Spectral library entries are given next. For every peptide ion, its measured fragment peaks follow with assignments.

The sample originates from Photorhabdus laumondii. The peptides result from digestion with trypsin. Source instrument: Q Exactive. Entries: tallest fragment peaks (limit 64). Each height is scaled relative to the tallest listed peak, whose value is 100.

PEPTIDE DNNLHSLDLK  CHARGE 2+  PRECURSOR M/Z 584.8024
84.082|26.25% = imm K-NH3
86.097|45.07% = imm L/I
87.056|9.43% = imm N
88.040|10.88% = a1+
101.108|3.44% = imm K
110.072|24.40% = imm H
120.081|5.30%
129.103|55.08% = y1-H2O+
130.087|27.17% = y1-NH3+
143.118|6.83%
147.113|64.55% = y1+
171.113|4.36%
175.119|4.14%
185.056|5.89%
187.144|3.97%
200.140|4.01%
202.082|4.35% = a2+
212.067|5.72% = b2-H2O+
213.051|4.28% = b2-NH3+
218.151|3.20%
223.155|3.69% = internal-LH-CO
225.099|5.45% = internal-HS
229.094|3.79% = internal-NN
230.077|41.16% = b2+
242.187|10.19% = y2-H2O+
251.151|3.29% = internal-LH
260.197|100.00% = y2+
316.157|3.96%
327.094|8.51% = b3-NH3+
344.120|28.15% = b3+
356.703|3.46% = y6++
375.225|8.66% = y3+
429.208|3.20% = a4+
453.208|18.33% = internal-HSLD
457.204|7.98% = b4+
470.267|5.32% = y8++
488.310|4.38% = y4+
518.776|3.07% = y9-NH3++
527.290|6.23% = y9++
532.774|10.06%
549.242|4.16%
566.281|13.13%
567.777|3.52%
575.341|23.22% = y5+
575.797|5.20% = precursor-H2O++
576.281|13.62%
576.791|6.11%
577.235|3.98% = b5-NH3+
594.264|13.87% = b5+
597.790|3.17%
680.337|4.55%
681.296|9.23% = b6+
694.387|4.33% = y6-H2O+
712.399|34.69% = y6+
776.369|3.53% = b7-H2O+
777.360|3.84% = b7-NH3+
794.379|6.63% = b7+
805.345|4.27%
825.485|8.99% = y7+
891.394|4.91% = b8-H2O+
892.383|12.19% = b8-NH3+
909.406|37.57% = b8+
939.529|6.40% = y8+
1022.489|4.69% = b9+
Reliability: secure, 99%

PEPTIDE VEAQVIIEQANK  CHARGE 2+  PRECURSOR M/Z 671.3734
101.072|12.41% = imm Q
102.055|9.86% = imm E
129.103|13.80% = y1-H2O+
130.087|3.09% = y1-NH3+
147.113|7.32% = y1+
175.119|5.12%
183.077|10.88% = internal-EA-H2O
183.113|6.92%
200.103|46.38% = internal-AQ
200.140|6.09% = internal-QV-CO
201.086|3.05% = internal-EA
201.124|70.80% = a2+
213.160|4.43% = internal-VI
226.119|4.79%
227.176|3.80% = internal-II
228.134|6.04% = internal-QV
229.119|100.00% = b2+
244.130|4.15% = y2-NH3+
261.156|15.25% = y2+
282.145|4.03% = b3-H2O+
299.172|22.93% = internal-AQV
300.155|25.97% = b3+
311.135|13.95% = internal-EAQ-H2O
317.183|16.65%
329.146|17.30% = internal-EAQ
332.194|14.49% = y3+
341.218|3.31% = internal-QVI
357.143|4.26%
371.194|3.78% = internal-IEQ
400.220|6.50% = a4+
410.201|7.60% = b4-H2O+
412.255|11.74% = internal-AQVI
428.214|37.47% = b4+
442.237|7.95% = y4-H2O+
443.228|8.03% = y4-NH3+
460.253|20.24% = y4+
482.262|3.82%
499.286|6.27% = a5+
510.256|3.16% = b5-NH3+
512.795|7.42% = y9-H2O++
523.212|3.53%
525.343|3.88%
527.282|15.68% = b5+
541.299|6.80%
555.316|5.06%
571.287|5.51% = y5-H2O+
572.275|3.14%
583.343|3.14%
589.295|33.69% = y5+
619.343|6.37%
640.368|4.68% = b6+
654.367|9.14%
702.379|60.63% = y6+
718.408|4.40%
798.439|3.94% = y7-NH3+
815.463|91.93% = y7+
819.457|6.07%
914.531|61.98% = y8+
1025.569|9.34% = y9-NH3+
1042.589|15.91% = y9+
1078.580|3.07%
1096.599|3.87% = y10-NH3+
1113.627|39.28% = y10+
1242.670|5.41% = y11+
Reliability: secure, 99%

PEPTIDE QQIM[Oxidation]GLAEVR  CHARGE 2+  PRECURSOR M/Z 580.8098
84.045|16.61% = imm E-H2O
86.097|73.63% = imm L/I
101.072|16.60% = a1+
102.056|4.54% = imm E
110.072|6.64%
120.081|5.67%
128.082|7.82%
129.066|15.56%
129.103|13.27%
136.076|4.00%
146.093|20.81%
158.092|4.21% = y1-NH3+
159.092|4.72%
175.119|29.83% = y1+
180.102|10.60%
197.129|5.55%
201.124|21.26% = internal-EV-CO
205.065|5.04% = internal-M[Oxidation]G
211.120|9.39%
212.104|8.24%
223.072|3.96%
229.117|11.06% = internal-EV
239.114|32.52% = b2-H2O+
240.098|39.48% = b2-NH3+
257.125|29.15% = b2+
257.160|4.05% = y2-NH3+
261.127|5.76% = internal-IM[Oxidation]
274.188|57.23% = y2+
286.140|18.53%
318.149|7.09% = internal-IM[Oxidation]G
324.204|3.80%
325.187|19.19%
352.199|8.87% = b3-H2O+
353.182|36.69% = b3-NH3+
364.209|8.22% = y7-CH4SO++
370.211|5.19% = b3+
396.209|8.89% = y7++
403.232|16.47% = y3+
420.752|4.57% = y8-CH4SO++
452.750|10.21% = y8++
474.268|42.16% = y4+
490.245|4.19%
500.218|11.27% = b4-NH3+
507.774|4.91% = y9-H2O++
531.292|12.30%
539.805|55.81%
557.240|10.20% = b5-NH3+
563.293|12.59%
571.804|100.00% = precursor-H2O++
574.356|4.84%
587.354|10.48% = y5+
618.302|4.81%
644.374|87.50% = y6+
689.341|5.03%
700.389|4.18%
727.411|40.31% = y7-CH4SO+
744.465|4.85%
776.373|30.22%
791.409|48.10% = y7+
805.419|4.75%
840.496|35.89% = y8-CH4SO+
869.417|6.91% = b8-H2O+
904.493|32.37% = y8+
932.464|12.02%
Reliability: secure, 99%